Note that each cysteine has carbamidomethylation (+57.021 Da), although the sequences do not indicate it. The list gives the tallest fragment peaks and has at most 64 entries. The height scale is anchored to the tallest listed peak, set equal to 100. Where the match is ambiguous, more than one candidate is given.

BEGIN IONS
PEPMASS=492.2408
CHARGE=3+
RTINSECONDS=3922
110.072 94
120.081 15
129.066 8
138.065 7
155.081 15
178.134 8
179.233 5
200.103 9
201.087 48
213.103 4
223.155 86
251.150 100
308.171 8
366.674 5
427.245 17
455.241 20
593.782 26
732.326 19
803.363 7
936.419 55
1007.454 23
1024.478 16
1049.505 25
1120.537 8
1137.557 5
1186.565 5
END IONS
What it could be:
1. HLGFPFRSEDAQA, probability 0.90
Modifications: none
Monoisotopic mass: 1473.7001 Da
Precursor error: +0.3 ppm
Bond coverage: 4 of 12
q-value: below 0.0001
Residues the ladder does not order: H1-L2, P5-D10, A11-A13
Fragment matches: 251.150 (b2) | 110.072 (immonium H) | 223.155 (a2) | 201.087 (y2-NH3) | 593.782 (b10(2+)) | 455.241 (b4) | 732.326 (internal-PFRSED) | 427.245 (a4) | 120.081 (immonium F) | 200.103 (y2-H2O) | 308.171 (b3) | 1186.565 (b10)

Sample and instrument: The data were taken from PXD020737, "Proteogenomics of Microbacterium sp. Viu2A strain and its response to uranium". The sample material stems from Microbacterium sp. Sample conditions: strain: Viu2A. The peptides come from proteins digested with trypsin. The instrument used was Q Exactive HF.